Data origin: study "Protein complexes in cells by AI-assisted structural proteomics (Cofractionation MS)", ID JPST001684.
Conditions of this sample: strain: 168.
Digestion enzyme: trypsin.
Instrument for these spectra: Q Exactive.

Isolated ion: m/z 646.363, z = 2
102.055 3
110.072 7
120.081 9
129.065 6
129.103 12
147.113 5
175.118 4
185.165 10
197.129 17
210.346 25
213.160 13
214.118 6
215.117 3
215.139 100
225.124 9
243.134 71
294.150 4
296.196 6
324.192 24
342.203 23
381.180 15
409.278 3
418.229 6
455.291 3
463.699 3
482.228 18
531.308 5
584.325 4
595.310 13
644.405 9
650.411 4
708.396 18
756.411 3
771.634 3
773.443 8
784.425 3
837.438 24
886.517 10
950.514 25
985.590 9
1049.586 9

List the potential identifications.
EIVLEILTSM[Oxidation]K (0.99)

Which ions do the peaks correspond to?
102.055 -> a1, 129.103 -> y1-H2O, 147.113 -> y1, 185.165 -> internal IV-CO, 213.160 -> internal IV, 215.139 -> a2, 225.124 -> b2-H2O, 243.134 -> b2, 294.150 -> y2, 324.192 -> b3-H2O, 342.203 -> b3, 381.180 -> y3, 418.229 -> y4-CH4SO, 455.291 -> b4, 482.228 -> y4, 584.325 -> b5, 595.310 -> y5, 708.396 -> y6, 773.443 -> y7-CH4SO, 837.438 -> y7, 950.514 -> y8, 985.590 -> y9-CH4SO, 1049.586 -> y9

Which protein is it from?
Delta-aminolevulinic acid dehydratase (hemB, P30950), residues 293 to 303.

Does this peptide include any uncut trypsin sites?
None.

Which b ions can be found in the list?
b2, b3, b4 and b5.